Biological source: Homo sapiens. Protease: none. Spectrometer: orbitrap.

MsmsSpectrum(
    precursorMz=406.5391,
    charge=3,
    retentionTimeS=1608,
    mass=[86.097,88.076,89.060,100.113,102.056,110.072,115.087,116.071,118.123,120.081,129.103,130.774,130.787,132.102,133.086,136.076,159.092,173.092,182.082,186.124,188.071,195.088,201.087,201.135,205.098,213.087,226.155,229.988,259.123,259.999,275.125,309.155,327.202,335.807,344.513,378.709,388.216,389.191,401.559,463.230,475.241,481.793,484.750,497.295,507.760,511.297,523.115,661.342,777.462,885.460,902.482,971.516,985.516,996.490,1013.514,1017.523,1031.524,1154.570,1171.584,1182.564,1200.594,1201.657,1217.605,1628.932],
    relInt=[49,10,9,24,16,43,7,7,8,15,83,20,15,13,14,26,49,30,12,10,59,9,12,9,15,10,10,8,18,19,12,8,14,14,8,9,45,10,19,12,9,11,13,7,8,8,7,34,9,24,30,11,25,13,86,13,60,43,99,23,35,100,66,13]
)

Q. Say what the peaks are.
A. 205.10 = y1, 1017.52 = y7, 201.09 = b2, 378.71 = b6^2+, 885.46 = b7, 1013.51 = b8, 996.49 = b8-17, 173.09 = a2, 985.52 = a8, 1217.61 = prec, 102.06 = imm(E), 159.09 = imm(W)

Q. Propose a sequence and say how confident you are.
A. AEDRRKEQW (high)

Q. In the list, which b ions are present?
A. b2, b6, b7 and b8.

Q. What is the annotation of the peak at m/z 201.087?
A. At m/z 201.087: b2, corresponding to the first 2 residues (AE), charge 1+.